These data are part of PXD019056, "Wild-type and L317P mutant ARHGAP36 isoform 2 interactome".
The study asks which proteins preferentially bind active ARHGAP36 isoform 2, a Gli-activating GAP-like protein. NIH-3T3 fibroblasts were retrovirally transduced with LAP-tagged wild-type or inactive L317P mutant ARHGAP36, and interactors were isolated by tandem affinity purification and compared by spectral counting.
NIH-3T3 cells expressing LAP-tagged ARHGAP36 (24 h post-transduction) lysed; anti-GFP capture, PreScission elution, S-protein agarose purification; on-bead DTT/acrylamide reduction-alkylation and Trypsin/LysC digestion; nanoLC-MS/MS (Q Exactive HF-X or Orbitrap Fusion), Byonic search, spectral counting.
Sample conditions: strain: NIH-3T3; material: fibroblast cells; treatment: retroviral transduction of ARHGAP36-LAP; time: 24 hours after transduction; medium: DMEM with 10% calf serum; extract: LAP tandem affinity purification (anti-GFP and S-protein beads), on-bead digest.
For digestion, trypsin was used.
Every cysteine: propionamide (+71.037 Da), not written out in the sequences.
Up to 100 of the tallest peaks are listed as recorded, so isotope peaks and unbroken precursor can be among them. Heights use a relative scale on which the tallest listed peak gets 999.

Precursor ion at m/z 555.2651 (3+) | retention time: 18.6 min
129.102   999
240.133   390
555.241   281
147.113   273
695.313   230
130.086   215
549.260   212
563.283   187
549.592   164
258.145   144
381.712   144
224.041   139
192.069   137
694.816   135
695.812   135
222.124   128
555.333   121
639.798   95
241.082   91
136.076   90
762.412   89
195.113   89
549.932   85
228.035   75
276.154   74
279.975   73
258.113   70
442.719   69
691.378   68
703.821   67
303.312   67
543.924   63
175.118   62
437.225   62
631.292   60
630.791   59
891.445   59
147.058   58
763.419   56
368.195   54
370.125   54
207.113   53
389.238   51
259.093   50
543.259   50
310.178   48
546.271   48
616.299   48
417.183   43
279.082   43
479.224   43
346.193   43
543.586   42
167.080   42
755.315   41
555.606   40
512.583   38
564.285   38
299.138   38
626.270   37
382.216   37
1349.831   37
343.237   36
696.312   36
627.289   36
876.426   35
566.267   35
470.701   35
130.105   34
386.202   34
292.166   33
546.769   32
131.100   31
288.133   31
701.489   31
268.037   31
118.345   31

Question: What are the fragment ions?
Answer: 147.113 -> y1 +K; 276.154 -> y2 +E; 389.238 -> y3 +L; 563.283 -> y4 +C; 691.378 -> y5 +K; 346.193 -> y5++; 762.412 -> y6 +A; 381.712 -> y6++; 891.445 -> y7 +E; 639.798 -> y10++ +EEE; 703.821 -> y11++ +Q; 258.145 -> b2 +EK; 386.202 -> b3 +Q; 694.816 -> b11++; 129.102 -> y1-H2O; 130.086 -> y1-NH3; 437.225 -> y7-H2O++; 566.267 -> y9-H2O++; 630.791 -> y10-H2O++; 631.292 -> y10-NH3++; 695.313 -> y11-NH3++; 240.133 -> b2-H2O; 368.195 -> b3-H2O; 626.270 -> b5-H2O; 755.315 -> b6-H2O; 549.260 -> precursor-H2O+++; 241.082 -> int(EE-H2O); 259.093 -> int(EE); 130.105 -> y1-H2O 13C; 382.216 -> y6++ 13C; 549.592 -> precursor-H2O+++ 13C; 564.285 -> y4 13C; 695.812 -> y11-NH3++ 13C; 696.312 -> y11-NH3++ 13C2; 763.419 -> y6 13C

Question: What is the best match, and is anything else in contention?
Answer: EKQEEEEAKCLEK
Match probability: 0.99
Runners-up: none found